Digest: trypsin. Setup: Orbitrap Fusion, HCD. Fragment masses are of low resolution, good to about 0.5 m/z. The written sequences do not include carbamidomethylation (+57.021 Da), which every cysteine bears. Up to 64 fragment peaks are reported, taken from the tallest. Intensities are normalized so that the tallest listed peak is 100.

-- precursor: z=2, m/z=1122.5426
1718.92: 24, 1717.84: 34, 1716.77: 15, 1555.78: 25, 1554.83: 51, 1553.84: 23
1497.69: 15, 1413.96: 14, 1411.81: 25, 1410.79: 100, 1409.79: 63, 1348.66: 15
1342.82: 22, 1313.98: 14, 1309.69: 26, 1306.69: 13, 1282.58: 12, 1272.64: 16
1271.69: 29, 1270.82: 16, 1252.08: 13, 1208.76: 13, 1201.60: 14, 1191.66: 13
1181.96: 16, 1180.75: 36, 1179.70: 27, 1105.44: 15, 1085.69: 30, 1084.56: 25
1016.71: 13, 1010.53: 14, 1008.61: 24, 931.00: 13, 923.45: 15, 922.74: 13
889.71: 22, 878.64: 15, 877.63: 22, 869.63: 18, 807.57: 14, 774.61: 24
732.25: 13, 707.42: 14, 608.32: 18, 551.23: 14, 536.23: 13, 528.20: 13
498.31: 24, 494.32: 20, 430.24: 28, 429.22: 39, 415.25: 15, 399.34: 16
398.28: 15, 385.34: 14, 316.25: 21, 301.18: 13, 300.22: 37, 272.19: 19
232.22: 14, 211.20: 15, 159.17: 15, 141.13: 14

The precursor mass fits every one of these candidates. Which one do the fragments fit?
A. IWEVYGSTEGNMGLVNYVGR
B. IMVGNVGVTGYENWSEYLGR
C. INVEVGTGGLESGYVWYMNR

Which one? A, IWEVYGSTEGNMGLVNYVGR. For the b and y ions, the match counts are 13 for A, 2 for B and 1 for C.

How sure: firm
Fragment assignments:
mz,ion
159.17,W immonium
232.22,y_2
272.19,a_2
300.22,b_2
429.22,b_3
494.32,y_4
608.32,y_5
707.42,y_6
807.57,a_7
877.63,y_8
878.64,y_8 13C
1008.61,y_9
1179.70,y_11
1409.79,y_13
1553.84,y_15
1716.77,y_16